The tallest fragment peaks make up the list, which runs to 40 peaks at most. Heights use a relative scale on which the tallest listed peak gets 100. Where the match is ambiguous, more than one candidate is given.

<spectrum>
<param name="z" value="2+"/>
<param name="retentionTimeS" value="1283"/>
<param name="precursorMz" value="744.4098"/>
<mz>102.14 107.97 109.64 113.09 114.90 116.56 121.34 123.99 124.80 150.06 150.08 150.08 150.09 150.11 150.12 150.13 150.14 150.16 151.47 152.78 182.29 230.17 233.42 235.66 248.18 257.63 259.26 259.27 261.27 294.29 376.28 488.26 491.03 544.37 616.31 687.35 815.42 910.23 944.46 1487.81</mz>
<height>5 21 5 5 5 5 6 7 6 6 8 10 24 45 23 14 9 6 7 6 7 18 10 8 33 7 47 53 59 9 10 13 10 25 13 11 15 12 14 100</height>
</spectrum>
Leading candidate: [+229.1629]-EEQAQEPAK[+229.1629]
Assignment confidence: 0.90
Formula: C58[13C]8H108N14[15N]2O22
Theoretical neutral mass: 1486.8033 Da
Error: +1.2 ppm
Protein: Dihydrolipoyllysine-residue acetyltransferase component of pyruvate dehydrogenase complex (pdhC, P21883)
Protein positions: 114-122
Protein's organism: Bacillus subtilis
Interpreted peaks: 1487.81 (p) | 544.37 (y3) | 230.17 (cleaved tag) | 815.42 (b5) | 944.46 (b6) | 488.26 (b2) | 616.31 (b3) | 687.35 (b4) | 376.28 (y1)

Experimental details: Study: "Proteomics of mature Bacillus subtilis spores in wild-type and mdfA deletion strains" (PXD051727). The analysed material came from Bacillus subtilis PY79. Experimental condition: strain: PY79; material: mature spores; extract: high pH reversed-phase peptide fraction; fraction: 8. Enzyme: trypsin. For these measurements the instrument was Orbitrap Fusion.